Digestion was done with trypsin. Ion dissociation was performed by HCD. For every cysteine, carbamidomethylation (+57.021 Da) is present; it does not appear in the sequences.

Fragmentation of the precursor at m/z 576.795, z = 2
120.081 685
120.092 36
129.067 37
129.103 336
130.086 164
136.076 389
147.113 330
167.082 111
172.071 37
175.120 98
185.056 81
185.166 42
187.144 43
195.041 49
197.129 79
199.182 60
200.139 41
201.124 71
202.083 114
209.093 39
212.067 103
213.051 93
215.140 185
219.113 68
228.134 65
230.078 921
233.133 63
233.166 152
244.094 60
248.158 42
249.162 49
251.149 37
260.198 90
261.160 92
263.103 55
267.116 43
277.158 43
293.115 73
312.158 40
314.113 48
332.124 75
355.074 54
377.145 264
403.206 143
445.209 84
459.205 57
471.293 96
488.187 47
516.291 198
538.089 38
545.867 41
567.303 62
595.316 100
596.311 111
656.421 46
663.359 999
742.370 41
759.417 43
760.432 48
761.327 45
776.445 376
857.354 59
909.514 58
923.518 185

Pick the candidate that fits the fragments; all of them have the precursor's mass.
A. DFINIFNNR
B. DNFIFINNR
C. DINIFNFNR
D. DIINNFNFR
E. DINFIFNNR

B, which is DNFIFINNR.

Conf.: 99%
Ions assigned:
F immonium 120.081
y1 175.120
internal-IN-CO 200.139
a2 202.083
b2-H2O 212.067
b2-NH3 213.051
internal-IN 228.134
b2 230.078
internal-FI-CO 233.166
internal-FI 261.160
b3 377.145
y3 403.206
y4 516.291
y5 663.359
y6-NH3 759.417
y6 776.445
y7 923.518